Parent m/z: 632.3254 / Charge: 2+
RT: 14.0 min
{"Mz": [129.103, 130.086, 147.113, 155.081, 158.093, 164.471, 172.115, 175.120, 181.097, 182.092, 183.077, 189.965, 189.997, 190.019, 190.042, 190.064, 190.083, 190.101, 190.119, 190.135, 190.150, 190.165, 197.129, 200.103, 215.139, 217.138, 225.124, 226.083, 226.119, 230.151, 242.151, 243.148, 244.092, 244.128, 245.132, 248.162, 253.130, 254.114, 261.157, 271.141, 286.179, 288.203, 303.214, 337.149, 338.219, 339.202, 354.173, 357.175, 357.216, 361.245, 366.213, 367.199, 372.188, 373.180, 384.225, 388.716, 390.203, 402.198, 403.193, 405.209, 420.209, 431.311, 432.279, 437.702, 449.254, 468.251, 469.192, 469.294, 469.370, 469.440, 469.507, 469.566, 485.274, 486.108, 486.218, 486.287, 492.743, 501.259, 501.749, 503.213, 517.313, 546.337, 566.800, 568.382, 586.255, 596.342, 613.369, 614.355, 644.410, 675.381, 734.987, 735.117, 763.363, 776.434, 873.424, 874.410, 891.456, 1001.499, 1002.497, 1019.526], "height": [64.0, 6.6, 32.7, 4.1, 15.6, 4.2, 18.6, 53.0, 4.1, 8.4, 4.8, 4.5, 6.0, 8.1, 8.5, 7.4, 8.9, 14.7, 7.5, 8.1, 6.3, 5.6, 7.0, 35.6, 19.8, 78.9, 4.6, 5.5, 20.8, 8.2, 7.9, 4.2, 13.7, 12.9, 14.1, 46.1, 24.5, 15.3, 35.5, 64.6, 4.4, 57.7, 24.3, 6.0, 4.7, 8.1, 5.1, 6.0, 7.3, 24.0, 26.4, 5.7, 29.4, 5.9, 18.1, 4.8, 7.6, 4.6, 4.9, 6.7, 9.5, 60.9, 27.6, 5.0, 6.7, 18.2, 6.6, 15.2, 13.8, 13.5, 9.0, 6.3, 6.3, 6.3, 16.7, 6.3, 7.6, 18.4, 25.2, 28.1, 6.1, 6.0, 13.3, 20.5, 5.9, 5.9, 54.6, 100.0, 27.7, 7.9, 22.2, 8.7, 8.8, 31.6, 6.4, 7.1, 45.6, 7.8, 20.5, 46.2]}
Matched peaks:
147.11: y1 +K
303.21: y2 +R
431.31: y3 +K
546.34: y4 +D
675.38: y5 +E
776.43: y6 +T
388.72: y6++
891.46: y7 +D
1019.53: y8 +Q
566.80: y9++ +L
245.13: b2 +ML
129.10: y1-H2O
130.09: y1-NH3
1001.50: y8-H2O
1002.50: y8-NH3
501.26: y8-H2O++
501.75: y8-NH3++
217.14: a2
357.18: internal-LQD
Likeliest peptide: MLQDTEDKRK (almost certain, 99%)
Mods: none
Calculated mass: 1262.6289 Da
Precursor mass error: +5.8 ppm
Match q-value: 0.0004
Measured neutral mass: 1262.636 Da

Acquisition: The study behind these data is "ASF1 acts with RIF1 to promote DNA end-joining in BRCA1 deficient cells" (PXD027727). Taxonomy: Homo sapiens. Sample details: strain: HEK293T; material: cells; genotype: SFB tag knock-in at endogenous RIF1 N-terminus; treatment: bait: SFB-RIF1; extract: soluble fraction, tandem affinity purification. Proteins were digested with trypsin. Spectra were acquired by HCD fragmentation; the instrument was Q Exactive HF.